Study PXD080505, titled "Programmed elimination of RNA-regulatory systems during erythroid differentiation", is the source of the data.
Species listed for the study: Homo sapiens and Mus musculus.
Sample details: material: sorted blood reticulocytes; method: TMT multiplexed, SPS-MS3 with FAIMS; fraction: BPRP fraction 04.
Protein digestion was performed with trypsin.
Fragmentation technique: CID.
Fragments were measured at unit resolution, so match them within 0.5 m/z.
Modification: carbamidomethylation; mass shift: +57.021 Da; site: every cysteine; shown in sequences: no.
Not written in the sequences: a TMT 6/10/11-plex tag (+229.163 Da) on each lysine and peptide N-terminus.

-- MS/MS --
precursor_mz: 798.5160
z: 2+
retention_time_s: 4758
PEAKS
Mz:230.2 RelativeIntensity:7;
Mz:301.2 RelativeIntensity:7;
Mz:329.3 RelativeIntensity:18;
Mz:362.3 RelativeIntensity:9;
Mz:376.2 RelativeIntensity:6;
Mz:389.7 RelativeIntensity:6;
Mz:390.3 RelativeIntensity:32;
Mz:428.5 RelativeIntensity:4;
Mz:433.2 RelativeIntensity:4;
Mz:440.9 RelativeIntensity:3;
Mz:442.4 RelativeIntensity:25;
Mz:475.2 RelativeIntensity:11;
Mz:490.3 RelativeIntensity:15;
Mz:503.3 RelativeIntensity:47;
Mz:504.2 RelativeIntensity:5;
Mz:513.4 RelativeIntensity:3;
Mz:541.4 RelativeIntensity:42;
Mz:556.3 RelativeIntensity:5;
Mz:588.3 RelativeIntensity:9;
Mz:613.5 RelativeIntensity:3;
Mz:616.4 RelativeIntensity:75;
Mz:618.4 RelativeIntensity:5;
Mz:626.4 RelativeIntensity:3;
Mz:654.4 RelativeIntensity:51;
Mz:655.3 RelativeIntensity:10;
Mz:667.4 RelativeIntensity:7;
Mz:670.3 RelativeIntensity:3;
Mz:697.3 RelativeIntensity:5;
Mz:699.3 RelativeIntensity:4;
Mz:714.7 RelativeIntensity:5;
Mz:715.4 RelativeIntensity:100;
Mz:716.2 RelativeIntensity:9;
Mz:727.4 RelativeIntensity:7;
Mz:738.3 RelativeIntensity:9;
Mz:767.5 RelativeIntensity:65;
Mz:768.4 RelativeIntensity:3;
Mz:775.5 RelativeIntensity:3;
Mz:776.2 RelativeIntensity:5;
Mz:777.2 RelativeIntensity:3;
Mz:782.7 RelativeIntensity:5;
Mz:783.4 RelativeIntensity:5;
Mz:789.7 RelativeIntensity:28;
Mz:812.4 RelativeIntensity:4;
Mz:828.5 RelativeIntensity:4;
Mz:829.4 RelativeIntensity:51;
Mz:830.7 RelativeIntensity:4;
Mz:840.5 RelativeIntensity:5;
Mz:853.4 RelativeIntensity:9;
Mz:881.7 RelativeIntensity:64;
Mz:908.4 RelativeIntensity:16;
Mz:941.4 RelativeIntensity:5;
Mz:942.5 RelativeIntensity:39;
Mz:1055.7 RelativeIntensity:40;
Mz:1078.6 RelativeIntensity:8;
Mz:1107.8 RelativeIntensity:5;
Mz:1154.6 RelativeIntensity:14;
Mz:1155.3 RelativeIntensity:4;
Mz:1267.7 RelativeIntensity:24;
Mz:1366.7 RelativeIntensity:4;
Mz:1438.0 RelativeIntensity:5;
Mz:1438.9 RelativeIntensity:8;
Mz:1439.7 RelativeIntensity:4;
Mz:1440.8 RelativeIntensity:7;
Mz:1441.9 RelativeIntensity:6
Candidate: VLVLLNPQGGK
Reliability: 0.99
Modified residues: only the fixed ones; Molecular formula: C68[13C]8H132N16[15N]2O18; Theoretical neutral mass: 1595.0176 Da; From protein: Sphingosine kinase 1 (Sphk1, Q8CI15); Position in protein: 17-27; Measured neutral mass: 1595.017 Da
Assignments:
mz,ion
301.2,a1
329.3,b1
376.2,y1
433.2,y2
442.4,b2
490.3,y3
513.4,a3
541.4,b3
618.4,y4
626.4,a4
654.4,b4
655.3,b4 iso1
715.4,y5
767.5,b5
768.4,b5 iso1
789.7,prec-H2O^2
812.4,y6-NH3
829.4,y6
881.7,b6
942.5,y7
1055.7,y8
1154.6,y9
1267.7,y10